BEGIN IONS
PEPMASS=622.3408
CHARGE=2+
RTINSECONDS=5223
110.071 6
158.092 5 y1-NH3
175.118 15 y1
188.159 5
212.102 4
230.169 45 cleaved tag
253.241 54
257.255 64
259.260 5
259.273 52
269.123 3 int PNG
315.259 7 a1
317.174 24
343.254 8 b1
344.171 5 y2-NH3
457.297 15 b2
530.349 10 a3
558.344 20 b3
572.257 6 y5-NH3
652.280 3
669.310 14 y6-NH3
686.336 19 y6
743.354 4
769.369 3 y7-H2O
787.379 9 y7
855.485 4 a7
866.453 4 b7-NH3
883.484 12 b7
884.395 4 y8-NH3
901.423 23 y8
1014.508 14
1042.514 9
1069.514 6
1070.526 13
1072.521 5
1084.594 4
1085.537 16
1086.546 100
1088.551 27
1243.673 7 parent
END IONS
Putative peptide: (+229.16)-LNTPNGGWR, probability 99%
Modifications: a TMT 6/10/11-plex tag on the N-terminus
Formula: C52[13C]4H87N16[15N]O15
Matched intensity: 37%
Cleavages seen: 5 of 8
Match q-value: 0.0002
Measured neutral mass: 1242.667 Da
Order not shown by the fragments: P4-G7

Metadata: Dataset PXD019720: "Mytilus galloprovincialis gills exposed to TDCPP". The sample derives from Mytilus galloprovincialis. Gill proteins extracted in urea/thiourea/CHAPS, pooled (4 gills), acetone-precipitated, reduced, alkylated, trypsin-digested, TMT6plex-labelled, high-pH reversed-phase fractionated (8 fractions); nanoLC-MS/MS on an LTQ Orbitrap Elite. Sample details: run type: fraction series; material: gills; mixed conditions: control, solvent control (acetone) and TDCPP 10 µg/L at 7 and 28 days; extract: high pH reversed-phase peptide fraction; fraction: fraction 7. The sample was digested using trypsin. Data were collected on LTQ Orbitrap Elite.